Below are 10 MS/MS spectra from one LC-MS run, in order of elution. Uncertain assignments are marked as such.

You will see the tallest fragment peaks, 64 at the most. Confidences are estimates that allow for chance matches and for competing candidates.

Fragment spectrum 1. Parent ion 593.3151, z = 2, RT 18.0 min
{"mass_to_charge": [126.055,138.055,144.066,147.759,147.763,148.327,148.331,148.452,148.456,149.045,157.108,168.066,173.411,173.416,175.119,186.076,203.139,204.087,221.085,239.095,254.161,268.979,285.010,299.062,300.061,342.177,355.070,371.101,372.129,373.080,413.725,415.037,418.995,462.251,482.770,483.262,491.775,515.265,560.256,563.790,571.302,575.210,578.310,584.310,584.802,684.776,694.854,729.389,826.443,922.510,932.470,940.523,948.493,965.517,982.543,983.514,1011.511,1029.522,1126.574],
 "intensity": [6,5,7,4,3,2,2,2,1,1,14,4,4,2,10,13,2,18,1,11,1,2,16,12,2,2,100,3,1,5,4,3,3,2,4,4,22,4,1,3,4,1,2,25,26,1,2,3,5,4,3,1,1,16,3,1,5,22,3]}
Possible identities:
1. RPPT(hexnac)TAPSR | 0.15
2. RPPTT(hexnac)APSR | 0.15
Peak annotations for the leading candidate: y1-H2O = 157.108 | y1 = 175.119 | b2 = 254.161 | y3-NH3 = 342.177 | y8^2+ = 515.265 | prec-H2O^2+ = 584.310 | prec-NH3^2+ = 584.802 | y7 = 932.470 | a8 = 983.514 | b8 = 1011.511 | y8 = 1029.522

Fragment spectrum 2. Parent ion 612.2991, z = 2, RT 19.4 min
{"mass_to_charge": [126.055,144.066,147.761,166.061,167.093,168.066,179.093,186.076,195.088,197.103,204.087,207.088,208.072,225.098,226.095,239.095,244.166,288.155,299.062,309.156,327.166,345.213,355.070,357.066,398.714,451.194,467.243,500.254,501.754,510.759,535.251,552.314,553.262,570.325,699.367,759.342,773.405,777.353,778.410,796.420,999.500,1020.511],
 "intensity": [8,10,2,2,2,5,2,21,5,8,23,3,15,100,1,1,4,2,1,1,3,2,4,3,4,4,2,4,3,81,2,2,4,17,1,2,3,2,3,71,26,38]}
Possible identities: unassigned

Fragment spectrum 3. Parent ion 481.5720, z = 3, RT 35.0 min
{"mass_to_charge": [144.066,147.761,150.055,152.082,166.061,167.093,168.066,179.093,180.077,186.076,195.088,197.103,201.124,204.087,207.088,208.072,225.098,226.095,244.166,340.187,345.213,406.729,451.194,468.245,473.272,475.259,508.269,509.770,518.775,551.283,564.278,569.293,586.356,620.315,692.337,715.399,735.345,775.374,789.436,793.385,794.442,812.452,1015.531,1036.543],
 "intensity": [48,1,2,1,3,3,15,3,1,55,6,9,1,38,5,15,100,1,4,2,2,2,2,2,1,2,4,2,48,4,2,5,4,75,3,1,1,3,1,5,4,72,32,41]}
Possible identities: unknown

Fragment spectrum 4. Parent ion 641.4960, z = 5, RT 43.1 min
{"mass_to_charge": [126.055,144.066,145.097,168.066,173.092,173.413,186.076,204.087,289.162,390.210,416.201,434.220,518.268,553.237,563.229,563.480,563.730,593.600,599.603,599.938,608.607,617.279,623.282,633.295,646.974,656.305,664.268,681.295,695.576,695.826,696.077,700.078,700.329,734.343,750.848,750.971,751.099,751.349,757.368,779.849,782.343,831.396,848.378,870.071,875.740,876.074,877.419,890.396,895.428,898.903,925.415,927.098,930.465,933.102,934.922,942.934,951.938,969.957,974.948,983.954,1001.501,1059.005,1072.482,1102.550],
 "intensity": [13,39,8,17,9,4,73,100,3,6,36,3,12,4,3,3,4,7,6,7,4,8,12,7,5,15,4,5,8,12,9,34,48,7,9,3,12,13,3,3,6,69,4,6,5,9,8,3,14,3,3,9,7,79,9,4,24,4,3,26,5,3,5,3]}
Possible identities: no peptide assigned

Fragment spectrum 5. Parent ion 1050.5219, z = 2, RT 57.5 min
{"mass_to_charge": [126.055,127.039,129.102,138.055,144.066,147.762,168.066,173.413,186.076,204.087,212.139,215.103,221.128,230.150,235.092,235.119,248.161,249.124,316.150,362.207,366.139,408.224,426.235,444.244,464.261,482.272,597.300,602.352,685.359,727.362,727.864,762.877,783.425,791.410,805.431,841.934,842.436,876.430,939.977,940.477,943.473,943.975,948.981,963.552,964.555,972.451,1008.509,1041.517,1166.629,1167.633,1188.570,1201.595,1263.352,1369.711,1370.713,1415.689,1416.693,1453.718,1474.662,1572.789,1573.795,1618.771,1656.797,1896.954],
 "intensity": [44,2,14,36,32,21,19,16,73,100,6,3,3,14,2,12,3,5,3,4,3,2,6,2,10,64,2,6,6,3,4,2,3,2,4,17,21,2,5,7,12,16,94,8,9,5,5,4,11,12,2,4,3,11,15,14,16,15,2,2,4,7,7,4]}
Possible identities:
1. VDTKPLEESST(hexnac)LDPHTK | 0.35
2. VDTKPLEESS(hexnac)TLDPHTK | 0.25
3. VDTKPLEES(hexnac)STLDPHTK | 0.25
Peak annotations for the leading candidate: y1-H2O = 129.102 | b2 = 215.103 | y2-H2O = 230.150 | y2 = 248.161 | b3 = 316.150 | b4-H2O = 426.235 | b4 = 444.244 | y4-H2O = 464.261 | y4 = 482.272 | y5 = 597.300 | b7 = 783.425 | y15^2+ = 943.473 | y15^2+ M+1 = 943.975 | prec-H2O^2+ = 1041.517 | y9 = 1188.570 | b13 = 1618.771 | y13 = 1656.797

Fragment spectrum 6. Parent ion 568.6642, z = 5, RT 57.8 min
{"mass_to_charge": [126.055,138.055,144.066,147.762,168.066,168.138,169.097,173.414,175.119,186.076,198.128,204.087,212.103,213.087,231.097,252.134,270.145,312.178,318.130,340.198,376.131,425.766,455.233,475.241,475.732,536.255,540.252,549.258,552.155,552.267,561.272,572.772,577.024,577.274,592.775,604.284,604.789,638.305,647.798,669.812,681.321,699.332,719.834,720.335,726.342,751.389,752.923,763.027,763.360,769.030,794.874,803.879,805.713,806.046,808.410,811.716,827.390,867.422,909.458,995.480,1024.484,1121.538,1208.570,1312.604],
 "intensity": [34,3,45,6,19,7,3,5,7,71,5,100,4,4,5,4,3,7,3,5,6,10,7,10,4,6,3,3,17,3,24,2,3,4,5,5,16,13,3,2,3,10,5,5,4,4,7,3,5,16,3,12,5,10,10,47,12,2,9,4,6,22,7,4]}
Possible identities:
1. GAPN(hexnac)KEET(hexnac)PATESPDTGLYYHR | 0.70
Peak annotations: y1 = 175.119 | y6^3+ = 270.145 | y2 = 312.178 | int TES = 318.130 | y7^2+ = 455.233 | y3 = 475.241 | y14^3+ = 536.255 | y9-H2O^2+ = 552.267 | y9^2+ = 561.272 | int LYYH = 577.274 | y10^2+ = 604.789 | y4 = 638.305 | y12^2+ = 719.834 | y12^2+ M+1 = 720.335 | y5 = 751.389 | y14-H2O^2+ = 794.874 | y14^2+ = 803.879 | y6 = 808.410 | y7 = 909.458 | y8 = 1024.484 | y9 = 1121.538 | y10 = 1208.570

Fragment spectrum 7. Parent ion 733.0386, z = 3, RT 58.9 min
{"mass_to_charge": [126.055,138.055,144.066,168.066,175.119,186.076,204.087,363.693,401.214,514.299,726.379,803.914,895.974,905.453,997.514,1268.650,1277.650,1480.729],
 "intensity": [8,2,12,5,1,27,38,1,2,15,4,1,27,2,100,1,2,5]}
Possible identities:
1. ALPRPAT(hexnac)T(hexnac)QEPDIPER | 0.25
Peak annotations: y1 = 175.119 | y6^2+ = 363.693 | y3 = 401.214 | y4 = 514.299 | y6 = 726.379

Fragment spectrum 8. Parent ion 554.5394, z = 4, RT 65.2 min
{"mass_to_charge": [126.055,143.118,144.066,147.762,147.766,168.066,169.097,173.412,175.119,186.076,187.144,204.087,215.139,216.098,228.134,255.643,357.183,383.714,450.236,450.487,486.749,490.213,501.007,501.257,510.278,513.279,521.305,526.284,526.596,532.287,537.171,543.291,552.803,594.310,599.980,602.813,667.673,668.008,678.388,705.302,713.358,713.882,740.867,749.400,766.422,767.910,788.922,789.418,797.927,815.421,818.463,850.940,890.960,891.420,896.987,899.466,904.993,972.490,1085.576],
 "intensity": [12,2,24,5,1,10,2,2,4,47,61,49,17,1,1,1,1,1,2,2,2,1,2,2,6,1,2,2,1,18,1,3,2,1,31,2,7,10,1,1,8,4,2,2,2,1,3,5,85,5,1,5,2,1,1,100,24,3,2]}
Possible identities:
1. T(hexnac)LPATSRPSAGFLPT(hexnac)HR | 0.15
2. T(hexnac)LPAT(hexnac)SRPSAGFLPTHR | 0.10
3. T(hexnac)LPATSRPS(hexnac)AGFLPTHR | 0.05
4. T(hexnac)LPATS(hexnac)RPSAGFLPTHR | 0.05
Peak annotations for the leading candidate: y1 = 175.119 | int SAG = 216.098 | y4^2+ = 357.183 | y15^4+ = 450.236 | y15^4+ M+1 = 450.487 | int PATSR = 513.279 | y15^3+ = 599.980 | y4 = 713.358 | y13^2+ = 815.421 | y14^2+ = 850.940 | y15-NH3^2+ = 890.960 | y15^2+ = 899.466

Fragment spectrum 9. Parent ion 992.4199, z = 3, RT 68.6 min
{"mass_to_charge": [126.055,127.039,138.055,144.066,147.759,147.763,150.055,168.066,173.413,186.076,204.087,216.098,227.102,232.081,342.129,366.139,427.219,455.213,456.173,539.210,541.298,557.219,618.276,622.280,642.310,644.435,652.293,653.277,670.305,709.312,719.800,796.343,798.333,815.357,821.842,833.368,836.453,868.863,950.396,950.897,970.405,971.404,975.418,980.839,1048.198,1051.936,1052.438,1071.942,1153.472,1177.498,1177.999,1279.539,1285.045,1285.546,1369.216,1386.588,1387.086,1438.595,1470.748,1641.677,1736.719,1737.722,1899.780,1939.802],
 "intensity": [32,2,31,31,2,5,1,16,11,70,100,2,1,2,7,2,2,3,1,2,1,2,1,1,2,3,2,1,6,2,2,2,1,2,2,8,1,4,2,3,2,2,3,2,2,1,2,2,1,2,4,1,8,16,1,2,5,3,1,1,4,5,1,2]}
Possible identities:
1. TNPEDIYPS(hexnac)N(hexnac)PTDDDVSSGSSSER | 0.35
Peak annotations: b2 = 216.098 | b5-H2O = 539.210 | b5 = 557.219 | y6 = 622.280 | a6 = 642.310 | b6-H2O = 652.293 | b6-NH3 = 653.277 | b6 = 670.305 | y7 = 709.312 | y14^2+ = 719.800 | y8 = 796.343 | b7-H2O = 815.357 | b7 = 833.368 | y17^2+ = 1071.942 | y18^2+ = 1153.472 | y14 = 1438.595

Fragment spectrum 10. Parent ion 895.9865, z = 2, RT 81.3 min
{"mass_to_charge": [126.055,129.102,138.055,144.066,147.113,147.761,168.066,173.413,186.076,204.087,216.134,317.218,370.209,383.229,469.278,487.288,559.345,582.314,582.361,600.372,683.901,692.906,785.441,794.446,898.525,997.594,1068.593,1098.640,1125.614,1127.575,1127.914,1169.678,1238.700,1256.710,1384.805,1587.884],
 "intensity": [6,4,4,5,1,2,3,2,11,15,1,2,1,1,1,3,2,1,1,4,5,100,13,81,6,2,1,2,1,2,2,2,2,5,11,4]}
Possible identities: unidentified

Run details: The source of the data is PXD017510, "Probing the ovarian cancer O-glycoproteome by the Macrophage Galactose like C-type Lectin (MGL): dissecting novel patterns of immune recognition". Organism of origin: Homo sapiens. Conditions of this sample: strain: SKOV-3; material: total cell lysate; genotype: COSMC knockout (SimpleCell); medium: McCoy's 5a with 10% fetal calf serum; health: ovarian cancer; extract: VVA lectin weak affinity chromatography Tn-glycopeptide enrichment. Proteins were proteolysed with trypsin. The fragmentation method was HCD, and the measurements were made on Orbitrap Fusion.